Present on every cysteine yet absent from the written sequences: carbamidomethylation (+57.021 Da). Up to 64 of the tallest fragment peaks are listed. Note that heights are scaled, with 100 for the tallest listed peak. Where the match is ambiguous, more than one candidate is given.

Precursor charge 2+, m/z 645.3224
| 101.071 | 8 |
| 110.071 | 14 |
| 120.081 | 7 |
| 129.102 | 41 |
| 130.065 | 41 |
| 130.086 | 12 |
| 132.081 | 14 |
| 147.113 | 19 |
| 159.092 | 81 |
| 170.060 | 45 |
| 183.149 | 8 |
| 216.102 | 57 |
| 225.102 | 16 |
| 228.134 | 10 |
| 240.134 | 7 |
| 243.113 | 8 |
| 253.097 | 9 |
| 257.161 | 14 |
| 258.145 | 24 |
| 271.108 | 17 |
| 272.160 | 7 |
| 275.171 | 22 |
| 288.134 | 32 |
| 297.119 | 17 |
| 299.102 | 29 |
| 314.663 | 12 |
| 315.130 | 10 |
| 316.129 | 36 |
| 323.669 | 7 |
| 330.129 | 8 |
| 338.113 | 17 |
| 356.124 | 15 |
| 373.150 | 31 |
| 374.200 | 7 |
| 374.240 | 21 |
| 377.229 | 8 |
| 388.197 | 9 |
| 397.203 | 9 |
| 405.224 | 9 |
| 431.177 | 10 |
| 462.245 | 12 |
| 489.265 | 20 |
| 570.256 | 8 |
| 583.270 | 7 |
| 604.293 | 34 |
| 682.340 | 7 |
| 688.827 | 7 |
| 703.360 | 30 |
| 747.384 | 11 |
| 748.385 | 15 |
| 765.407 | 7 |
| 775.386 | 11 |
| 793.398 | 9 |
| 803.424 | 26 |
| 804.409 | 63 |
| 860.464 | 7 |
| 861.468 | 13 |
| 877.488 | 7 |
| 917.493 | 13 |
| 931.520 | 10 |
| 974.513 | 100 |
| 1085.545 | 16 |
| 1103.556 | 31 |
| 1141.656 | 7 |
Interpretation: WEGLTVDDVQK
Conf.: 0.99
Modifications: none
Elemental formula: C57H88N14O20
Explained intensity: 55%
Backbone bonds with an ion: 10 of 10
Protein match: Succinyl-CoA:3-ketoacid coenzyme A transferase 1, mitochondrial (OXCT1, P55809)
Measured neutral mass: 1288.630 Da
Termini: one end was not made by the enzyme
What each peak is:
147.113,y1
275.171,y2
374.240,y3
489.265,y4
604.293,y5
703.360,y6
804.409,y7
917.493,y8
974.513,y9
1103.556,y10
316.129,b2
373.150,b3
129.102,y1-H2O
130.086,y1-NH3
257.161,y2-H2O
258.145,y2-NH3
1085.545,y10-H2O
288.134,a2
228.134,int(VQ)
272.160,int(GLT)
330.129,int(VDD)
431.177,int(TVDD)
101.071,imm Q
159.092,imm W

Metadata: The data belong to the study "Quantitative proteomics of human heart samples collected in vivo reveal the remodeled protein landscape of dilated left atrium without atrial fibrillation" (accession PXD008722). The sample was prepared from Homo sapiens. Sample conditions: material: right atrium biopsy; clinical group: mitral valve regurgitation; fraction: 5. Digested with trypsin. Instrument = Q Exactive; fragmentation = HCD.